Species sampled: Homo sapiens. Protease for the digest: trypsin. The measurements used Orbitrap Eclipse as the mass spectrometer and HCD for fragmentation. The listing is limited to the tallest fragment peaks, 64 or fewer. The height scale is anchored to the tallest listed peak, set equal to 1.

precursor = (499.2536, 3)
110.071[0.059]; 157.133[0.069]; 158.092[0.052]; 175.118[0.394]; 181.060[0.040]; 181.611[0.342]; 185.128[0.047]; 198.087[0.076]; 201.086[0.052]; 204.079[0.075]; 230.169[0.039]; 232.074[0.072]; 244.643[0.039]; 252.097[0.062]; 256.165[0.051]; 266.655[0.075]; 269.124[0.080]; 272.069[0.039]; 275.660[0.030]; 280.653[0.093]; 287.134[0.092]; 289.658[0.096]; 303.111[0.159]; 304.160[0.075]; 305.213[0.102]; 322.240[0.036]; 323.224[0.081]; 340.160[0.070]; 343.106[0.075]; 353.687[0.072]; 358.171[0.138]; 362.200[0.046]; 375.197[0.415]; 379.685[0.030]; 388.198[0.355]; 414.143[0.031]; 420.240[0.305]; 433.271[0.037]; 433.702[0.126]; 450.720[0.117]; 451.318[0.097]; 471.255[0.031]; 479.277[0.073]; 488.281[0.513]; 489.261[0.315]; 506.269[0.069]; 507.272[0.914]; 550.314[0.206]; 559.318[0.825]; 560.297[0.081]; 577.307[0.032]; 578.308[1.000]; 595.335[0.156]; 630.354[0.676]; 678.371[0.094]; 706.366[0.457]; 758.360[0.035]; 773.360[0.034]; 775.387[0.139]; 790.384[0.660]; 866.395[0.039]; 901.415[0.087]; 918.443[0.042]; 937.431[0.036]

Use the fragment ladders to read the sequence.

Precursor neutral mass is 1494.739 Da (m/z 499.2536, charge state 3+).

Reading the y ions from the C-terminus, with water plus a proton (19.018) as the start:
y1 175.118: +156.100 = R
y2 304.160: +129.042 = E
y3 375.197: +71.037 = A
y4 488.281: +113.084 = L/I
y5 559.318: +71.037 = A
y6 630.354: +71.036 = A
y7 790.384: +160.030 = C(+57.02)
y8 918.443: +128.059 = Q
Subtracting the last y ion from MH+: 577.30 = a gap consistent with C(+57.02) + L/I, or S + W, after taking off the terminal +304.21

b series, read from the N-terminus, starting from a proton (1.007):
b1 420.240: +419.233 = D with the terminal +304.21
b2 507.272: +87.032 = S
b3 578.308: +71.036 = A
b4 706.366: +128.058 = Q
b5 866.395: +160.029 = C(+57.02)
b6 937.431: +71.036 = A

The spectrum matches (tmtpro)-DSAQC(cam)AAIAER, whose calculated mass is 1494.742 Da. Telling L from I takes more than these masses.

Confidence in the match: 0.99
Fragment matches:
m/z 175.118: y1
m/z 304.160: y2
m/z 375.197: y3
m/z 488.281: y4
m/z 244.643: y4++
m/z 559.318: y5
m/z 630.354: y6
m/z 790.384: y7
m/z 918.443: y8
m/z 420.240: b1
m/z 507.272: b2
m/z 578.308: b3
m/z 706.366: b4
m/z 866.395: b5
m/z 937.431: b6
m/z 158.092: y1-NH3
m/z 287.134: y2-NH3
m/z 358.171: y3-NH3
m/z 471.255: y4-NH3
m/z 773.360: y7-NH3
m/z 901.415: y8-NH3
m/z 450.720: y8-H2O++
m/z 489.261: b2-H2O
m/z 560.297: b3-H2O
m/z 479.277: a2
m/z 550.314: a3
m/z 678.371: a4
m/z 157.133: internal AI-CO
m/z 185.128: internal AI
m/z 201.086: internal AE
m/z 204.079: internal C(cam)A-CO
m/z 232.074: internal C(cam)A
m/z 256.165: internal AAI
m/z 303.111: internal C(cam)AA
m/z 305.213: cleaved tag